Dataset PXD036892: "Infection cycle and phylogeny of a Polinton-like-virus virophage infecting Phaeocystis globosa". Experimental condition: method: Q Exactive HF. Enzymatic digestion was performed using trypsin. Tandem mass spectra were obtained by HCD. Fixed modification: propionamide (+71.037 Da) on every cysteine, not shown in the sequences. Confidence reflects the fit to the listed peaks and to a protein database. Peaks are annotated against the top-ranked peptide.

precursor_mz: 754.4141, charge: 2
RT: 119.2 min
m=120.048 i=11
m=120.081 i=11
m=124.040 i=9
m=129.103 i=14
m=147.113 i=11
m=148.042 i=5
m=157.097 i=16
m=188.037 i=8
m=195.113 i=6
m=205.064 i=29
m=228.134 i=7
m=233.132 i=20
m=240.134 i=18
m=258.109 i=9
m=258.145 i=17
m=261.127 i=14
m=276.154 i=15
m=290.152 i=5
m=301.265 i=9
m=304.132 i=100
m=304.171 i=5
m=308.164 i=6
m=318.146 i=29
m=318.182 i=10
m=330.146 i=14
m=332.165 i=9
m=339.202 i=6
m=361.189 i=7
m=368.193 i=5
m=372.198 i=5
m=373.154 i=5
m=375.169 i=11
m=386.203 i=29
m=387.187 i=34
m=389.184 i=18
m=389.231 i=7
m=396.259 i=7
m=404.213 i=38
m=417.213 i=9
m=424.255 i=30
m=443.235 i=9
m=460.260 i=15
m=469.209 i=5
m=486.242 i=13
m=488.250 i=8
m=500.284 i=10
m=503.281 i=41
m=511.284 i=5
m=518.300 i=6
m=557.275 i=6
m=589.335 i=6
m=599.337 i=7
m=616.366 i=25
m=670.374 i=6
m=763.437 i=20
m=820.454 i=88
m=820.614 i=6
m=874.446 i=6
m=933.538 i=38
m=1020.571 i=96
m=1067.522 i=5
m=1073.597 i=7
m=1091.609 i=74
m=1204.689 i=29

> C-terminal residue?
The residue is lysine (K).

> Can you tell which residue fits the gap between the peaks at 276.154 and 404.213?
A residue mass of 128.059, that of glutamine (Q), matches the observed gap of 128.059.

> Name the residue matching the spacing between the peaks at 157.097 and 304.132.
Taking the difference yields 147.035, in agreement with methionine (M) with oxidation, residue mass 147.035.

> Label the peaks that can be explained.
y1 +K 147.113
y2 +E 276.154
y3 +Q 404.213
y4 +V 503.281
y5 +L 616.366
y6 +F 763.437
y7 +G 820.454
y8 +L 933.538
y9 +S 1020.571
y10 +A 1091.609
y11 +L 1204.689
b2 +VG 157.097
b3 +M[Oxidation] 304.132
b4 +L 417.213
b5 +A 488.250
y2-H2O 258.145
y3-H2O 386.203
y3-NH3 387.187
y5-NH3 599.337
y10-H2O 1073.597
b3-CH4SO 240.134
b5-CH4SO 424.255
b6-CH4SO 511.284
b6-H2O 557.275
b9-H2O 874.446
a2 129.103
a5 460.260
internal GM[Oxidation] 205.064
internal VQ 228.134
internal M[Oxidation]L-CO 233.132
internal QE 258.109
internal M[Oxidation]L 261.127
internal GM[Oxidation]L 318.146
internal LGF 318.182
internal M[Oxidation]LA 332.165
internal GM[Oxidation]LA 389.184
imm. F 120.081

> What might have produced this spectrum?
VGM[Oxidation]LASLGFLVQEK [99%]

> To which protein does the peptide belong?
Chlorophyll a-b binding protein, chloroplastic (PANT1444_LOCUS19703, A0A7S0I2G8, Phaeocystis antarctica), residues 20 to 33.

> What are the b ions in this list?
b2, b3, b4 and b5.

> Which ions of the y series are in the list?
y1, y2, y3, y4, y5, y6, y7, y8, y9, y10 and y11.

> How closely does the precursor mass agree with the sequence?
The m/z calculates to 754.4131, so the error is +1.4 ppm.